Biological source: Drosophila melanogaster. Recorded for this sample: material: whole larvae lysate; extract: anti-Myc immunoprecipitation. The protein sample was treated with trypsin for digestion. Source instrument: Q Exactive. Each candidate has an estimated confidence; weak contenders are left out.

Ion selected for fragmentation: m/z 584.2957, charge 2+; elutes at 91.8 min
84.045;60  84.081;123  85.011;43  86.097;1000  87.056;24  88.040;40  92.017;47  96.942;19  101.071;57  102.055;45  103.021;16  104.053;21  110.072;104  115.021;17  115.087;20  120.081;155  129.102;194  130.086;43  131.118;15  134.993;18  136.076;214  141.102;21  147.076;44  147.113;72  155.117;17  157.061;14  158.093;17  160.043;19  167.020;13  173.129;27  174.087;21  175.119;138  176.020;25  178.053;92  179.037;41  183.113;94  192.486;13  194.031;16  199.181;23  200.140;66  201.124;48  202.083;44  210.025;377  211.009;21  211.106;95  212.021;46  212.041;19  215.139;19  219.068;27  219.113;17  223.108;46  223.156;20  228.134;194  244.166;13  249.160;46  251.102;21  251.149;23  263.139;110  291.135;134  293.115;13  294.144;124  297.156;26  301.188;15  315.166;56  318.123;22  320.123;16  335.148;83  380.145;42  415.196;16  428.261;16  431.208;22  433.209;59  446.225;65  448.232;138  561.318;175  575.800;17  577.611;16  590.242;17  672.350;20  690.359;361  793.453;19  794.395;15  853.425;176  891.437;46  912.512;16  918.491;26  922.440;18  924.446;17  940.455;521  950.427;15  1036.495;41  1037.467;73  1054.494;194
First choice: INSYEILC[+57.0215]R
Confidence: 0.99
Modified residues: carbamidomethylation on C8; Chemical formula: C50H82N14O16S; Explained intensity: 58%; Bonds covered: 8 of 8; Measured neutral mass: 1166.577 Da
Fragment assignments: 84.05: imm(E-H2O), 86.10: imm(L/I), 87.06: imm(N), 102.06: imm(E), 136.08: imm(Y), 158.09: y1-NH3, 174.09: int. NS-CO, 175.12: y1, 200.14: a2, 202.08: int. NS, 211.11: b2-NH3, 223.11: int. SY-CO, 228.13: b2, 251.10: int. SY, 293.12: int. YE, 297.16: b3-H2O, 315.17: b3, 318.12: y2-NH3, 335.15: y2, 380.15: int. SYE, 431.21: y3-NH3, 448.23: y3, 561.32: y4, 590.24: b5-NH3, 672.35: y5-H2O, 690.36: y5, 853.43: y6, 922.44: y7-H2O, 940.46: y7, 1036.50: y8-H2O, 1037.47: y8-NH3, 1054.49: y8